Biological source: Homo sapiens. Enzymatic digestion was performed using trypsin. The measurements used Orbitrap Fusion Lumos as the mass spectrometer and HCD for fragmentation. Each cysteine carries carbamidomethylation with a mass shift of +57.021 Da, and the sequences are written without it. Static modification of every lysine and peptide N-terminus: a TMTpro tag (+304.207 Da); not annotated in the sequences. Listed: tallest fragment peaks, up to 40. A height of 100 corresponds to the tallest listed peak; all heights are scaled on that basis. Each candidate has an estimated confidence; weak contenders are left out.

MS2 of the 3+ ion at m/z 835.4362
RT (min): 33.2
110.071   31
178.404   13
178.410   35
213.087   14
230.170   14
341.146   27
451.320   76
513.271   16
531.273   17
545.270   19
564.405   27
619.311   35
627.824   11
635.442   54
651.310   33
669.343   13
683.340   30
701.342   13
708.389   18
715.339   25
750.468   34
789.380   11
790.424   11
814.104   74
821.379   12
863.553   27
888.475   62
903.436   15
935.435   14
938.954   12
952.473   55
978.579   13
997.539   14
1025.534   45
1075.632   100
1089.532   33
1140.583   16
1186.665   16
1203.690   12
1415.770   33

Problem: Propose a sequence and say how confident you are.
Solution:
1) M[+15.9949]NGTLDHPDQPDLDAIK 0.99

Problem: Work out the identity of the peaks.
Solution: {"110.071": "immonium H", "213.087": "int(PD)", "341.146": "int(PDQ)", "451.320": "y1", "545.270": "b7^2", "564.405": "y2", "635.442": "y3", "651.310": "b9^2", "708.389": "y10^2", "715.339": "b10^2", "750.468": "y4", "814.104": "prec-64^3", "821.379": "b12^2", "863.553": "y5", "888.475": "b6-64", "935.435": "b14^2", "952.473": "b6", "978.579": "y6", "1025.534": "b7-64", "1075.632": "y7", "1089.532": "b7", "1186.665": "y8-17", "1203.690": "y8", "1415.770": "y10"}

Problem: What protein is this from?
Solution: CUGBP Elav-like family member 1 (CELF1, Q92879), residues 1 to 17.

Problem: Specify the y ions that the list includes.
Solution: y1, y2, y3, y4, y5, y6, y7, y8 and y10.

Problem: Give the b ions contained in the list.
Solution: b6, b7, b9, b10, b12 and b14.

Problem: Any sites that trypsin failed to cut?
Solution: No missed cleavages.